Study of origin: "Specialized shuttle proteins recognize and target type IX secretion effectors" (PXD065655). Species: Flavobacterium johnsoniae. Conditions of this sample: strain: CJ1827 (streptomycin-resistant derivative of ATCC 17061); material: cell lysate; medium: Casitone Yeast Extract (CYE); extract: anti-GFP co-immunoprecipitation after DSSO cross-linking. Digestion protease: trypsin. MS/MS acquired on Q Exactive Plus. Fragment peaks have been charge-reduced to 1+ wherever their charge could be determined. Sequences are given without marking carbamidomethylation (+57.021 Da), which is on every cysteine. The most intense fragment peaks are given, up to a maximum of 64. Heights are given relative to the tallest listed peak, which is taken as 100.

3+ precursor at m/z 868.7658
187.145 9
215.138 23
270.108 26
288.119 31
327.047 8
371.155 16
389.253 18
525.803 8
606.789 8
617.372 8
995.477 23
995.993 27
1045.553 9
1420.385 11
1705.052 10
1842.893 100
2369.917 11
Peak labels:
- 389.253: y3 +NKK
- 617.372: y5 +EV
- 1045.553: y8 +EWL
- 1842.893: y15
- 995.477: y16(2+) +F
- 288.119: b3 +GTE
- 270.108: b3-H2O
- 187.145: int. IT-CO
- 215.138: int. IT
Shortlist: {"GTEITLFPSSAYYEEWLEVNKK": "probable"}
Mods: none
Formula: C121H178N26O38
Calculated mass: 2603.2795 Da
Precursor error: -1.5 ppm
Matched intensity: 71%
Bonds covered: 6 of 21
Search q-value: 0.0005
Taxon: Flavobacterium johnsoniae
Precursor neutral mass: 2603.276 Da